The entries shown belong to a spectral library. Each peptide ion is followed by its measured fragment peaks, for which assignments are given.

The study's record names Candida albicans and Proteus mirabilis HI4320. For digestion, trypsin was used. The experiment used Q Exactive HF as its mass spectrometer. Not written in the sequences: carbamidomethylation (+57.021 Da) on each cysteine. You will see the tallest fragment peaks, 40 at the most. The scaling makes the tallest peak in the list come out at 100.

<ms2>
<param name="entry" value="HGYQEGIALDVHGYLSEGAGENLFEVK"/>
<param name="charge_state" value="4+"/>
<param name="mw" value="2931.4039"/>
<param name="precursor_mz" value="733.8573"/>
<productMz>120.081 129.066 129.103 136.076 141.066 143.118 147.113 159.076 171.113 175.119 187.071 195.088 200.140 240.098 246.181 258.110 277.118 302.795 311.173 339.166 340.140 358.152 408.189 486.211 522.291 615.253 635.378 672.275 749.421 757.367 785.357 786.350 856.395 860.490 924.501 935.478 1046.590 1084.509 1110.589 1183.570</productMz>
<relInt>80 73 56 61 30 34 59 34 32 52 47 93 33 100 82 84 44 33 38 54 37 36 52 52 88 32 33 98 57 34 50 32 41 79 45 63 53 56 33 30</relInt>
<ann>"immonium F" "GA internal" "y1-H2O" "immonium Y" "" "GI-CO internal" "y1" "EG-CO internal" "GI internal" "" "EG internal" "b2" "" "QE-H2O internal" "y2" "QE internal" "FE internal" "" "" "" "b3-H2O" "b3" "" "b4" "y4" "b5" "y5" "b6" "y6" "a7" "b7" "" "b8" "" "" "y8" "" "b10" "" "b11"</ann>
</ms2>
Match confidence: almost certain

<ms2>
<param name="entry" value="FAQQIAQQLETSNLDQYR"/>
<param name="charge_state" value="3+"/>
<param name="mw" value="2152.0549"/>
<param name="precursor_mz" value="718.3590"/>
<productMz>120.081 129.066 146.093 169.098 175.119 191.118 197.129 200.103 214.155 219.113 239.114 240.097 242.150 257.125 266.161 284.171 311.133 325.186 328.163 338.183 347.172 353.182 364.198 424.220 441.248 466.243 475.231 571.288 581.268 582.279 588.315 654.356 659.348 694.350 755.440 808.393 895.427 996.475 1107.503 1125.513</productMz>
<relInt>74 22 18 18 50 26 21 50 16 21 25 30 18 44 15 22 19 27 32 20 42 27 16 18 21 100 53 16 56 21 35 77 21 34 16 38 46 57 21 41</relInt>
<ann>"immonium F" "" "" "" "y1" "a2" "" "AQ internal" "QI-CO internal" "b2" "" "" "QI internal" "QQ internal" "" "" "" "" "AQQ internal" "y2" "b3" "" "" "" "AQQI internal" "y3" "b4" "b5-NH3" "y4" "" "b5" "" "b6" "y5" "" "y6" "y7" "y8" "y9-H2O" "y9"</ann>
</ms2>
Match confidence: almost certain

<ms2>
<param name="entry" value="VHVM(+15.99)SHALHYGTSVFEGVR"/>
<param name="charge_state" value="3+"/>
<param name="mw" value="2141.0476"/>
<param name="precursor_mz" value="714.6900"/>
<productMz>120.081 129.102 130.086 136.076 147.112 158.092 164.118 166.061 173.128 175.119 209.104 209.140 220.108 237.135 262.150 273.134 301.129 322.186 331.209 336.203 379.171 478.237 591.326 607.320 700.389 706.382 728.384 750.361 764.387 792.382 793.408 827.448 891.445 894.463 951.490 953.480 1114.557 1251.610 1364.677 1365.698</productMz>
<relInt>14 14 6 31 7 8 15 47 7 27 7 44 41 100 9 8 8 6 21 24 10 7 6 14 6 8 9 6 6 11 18 7 14 11 55 11 50 19 9 8</relInt>
<ann>"immonium F" "" "" "immonium Y" "" "y1-NH3" "" "" "" "y1" "HA internal" "a2" "" "b2" "" "HY-CO internal" "HY internal" "HAL internal" "y3" "b3" "" "" "" "y5" "" "y6" "" "" "" "" "y7" "b8-CH4SO" "b8" "y8" "y9" "y17(2+)" "y10" "y11" "y12" ""</ann>
</ms2>
Match confidence: almost certain